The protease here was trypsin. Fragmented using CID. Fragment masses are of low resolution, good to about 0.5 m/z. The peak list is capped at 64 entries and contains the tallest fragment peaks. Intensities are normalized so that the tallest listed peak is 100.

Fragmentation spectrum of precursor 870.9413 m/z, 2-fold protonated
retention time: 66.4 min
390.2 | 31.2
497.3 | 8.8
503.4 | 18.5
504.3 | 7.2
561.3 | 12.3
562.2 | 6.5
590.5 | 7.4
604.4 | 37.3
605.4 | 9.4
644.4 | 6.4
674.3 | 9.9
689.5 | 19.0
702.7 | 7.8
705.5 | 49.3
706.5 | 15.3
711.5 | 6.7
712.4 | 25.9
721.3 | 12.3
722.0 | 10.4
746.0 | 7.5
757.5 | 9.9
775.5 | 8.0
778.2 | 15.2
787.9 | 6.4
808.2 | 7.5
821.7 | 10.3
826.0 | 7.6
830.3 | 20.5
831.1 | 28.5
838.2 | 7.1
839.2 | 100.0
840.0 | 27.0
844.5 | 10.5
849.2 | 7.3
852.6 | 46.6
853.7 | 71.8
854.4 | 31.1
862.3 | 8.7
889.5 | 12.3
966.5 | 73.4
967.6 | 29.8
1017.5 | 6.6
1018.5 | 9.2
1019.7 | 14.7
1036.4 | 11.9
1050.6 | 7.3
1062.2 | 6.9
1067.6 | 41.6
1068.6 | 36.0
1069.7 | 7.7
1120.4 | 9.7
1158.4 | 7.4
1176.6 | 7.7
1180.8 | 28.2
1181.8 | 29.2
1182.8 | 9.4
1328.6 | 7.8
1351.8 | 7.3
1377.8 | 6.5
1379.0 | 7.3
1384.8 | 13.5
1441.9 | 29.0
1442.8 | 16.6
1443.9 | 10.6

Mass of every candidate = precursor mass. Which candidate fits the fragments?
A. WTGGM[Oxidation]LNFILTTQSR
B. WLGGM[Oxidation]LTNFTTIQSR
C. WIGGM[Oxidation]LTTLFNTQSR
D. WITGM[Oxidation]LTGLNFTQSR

Answer: B
b and y ions with a match: 5 for A, 19 for B, 14 for C and 6 for D.

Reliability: firm, 99%
Fragment annotation: 390.2 y3, 503.4 y4, 504.3 y4+i, 561.3 b5, 604.4 y5, 605.4 y5+i, 674.3 b6, 705.5 y6, 706.5 y6+i, 712.4 y13-H2O²⁺, 721.3 y13²⁺, 757.5 b7-H2O, 775.5 b7, 778.2 y14²⁺, 852.6 y7, 862.3 parent-H2O²⁺, 889.5 b8, 966.5 y8, 967.6 y8+i, 1018.5 b9-H2O, 1050.6 y9-NH3, 1067.6 y9, 1180.8 y10, 1351.8 b12, 1384.8 y12, 1441.9 y13, 1442.8 y13+i